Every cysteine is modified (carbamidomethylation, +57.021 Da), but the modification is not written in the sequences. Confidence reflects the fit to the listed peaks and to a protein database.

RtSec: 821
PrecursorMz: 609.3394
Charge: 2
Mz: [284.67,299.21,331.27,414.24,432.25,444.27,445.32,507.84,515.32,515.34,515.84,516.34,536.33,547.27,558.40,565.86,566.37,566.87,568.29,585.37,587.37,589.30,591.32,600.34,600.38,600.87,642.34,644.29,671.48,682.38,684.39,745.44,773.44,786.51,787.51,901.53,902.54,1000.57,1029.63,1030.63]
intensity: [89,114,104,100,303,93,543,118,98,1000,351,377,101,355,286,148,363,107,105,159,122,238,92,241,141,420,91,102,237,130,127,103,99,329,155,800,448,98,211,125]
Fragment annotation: [(515.34, "y9++"), (901.53, "y8"), (445.32, "y4"), (902.54, "y8 isotope"), (547.27, "b5"), (786.51, "y7"), (432.25, "b4"), (558.40, "y5"), (600.34, "p-H2O++"), (671.48, "y6"), (1029.63, "y9"), (787.51, "y7 isotope"), (565.86, "y10++"), (1030.63, "y9 isotope"), (299.21, "b3-H2O"), (331.27, "y3"), (745.44, "a7"), (536.33, "b10++"), (414.24, "b4-H2O"), (773.44, "b7"), (1000.57, "b9"), (444.27, "b8++"), (642.34, "b6-H2O")]
Peptide call: STKDDLINLAK [0.99]
Modified residues: none
Theoretical neutral mass: 1216.6663 Da
Precursor mass error: -1.7 ppm
Matched intensity: 66%
Bonds covered: 10 of 10
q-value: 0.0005
Observed mass: 1216.664 Da
Peptide ends: one end was not made by the enzyme
Stretches of unproven order: none

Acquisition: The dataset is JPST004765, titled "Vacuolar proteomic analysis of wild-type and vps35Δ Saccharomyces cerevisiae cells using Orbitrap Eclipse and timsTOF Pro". Biological source: Saccharomyces cerevisiae. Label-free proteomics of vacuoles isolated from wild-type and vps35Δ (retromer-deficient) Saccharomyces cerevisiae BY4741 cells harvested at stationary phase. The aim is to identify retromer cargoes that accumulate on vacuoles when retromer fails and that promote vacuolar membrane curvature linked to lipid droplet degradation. Sample conditions: strain: BY4741; material: isolated vacuoles; genotype: vps35 deletion; time: stationary phase. Proteolysis was carried out with trypsin. The fragment scans are low resolution (about ±0.5 m/z).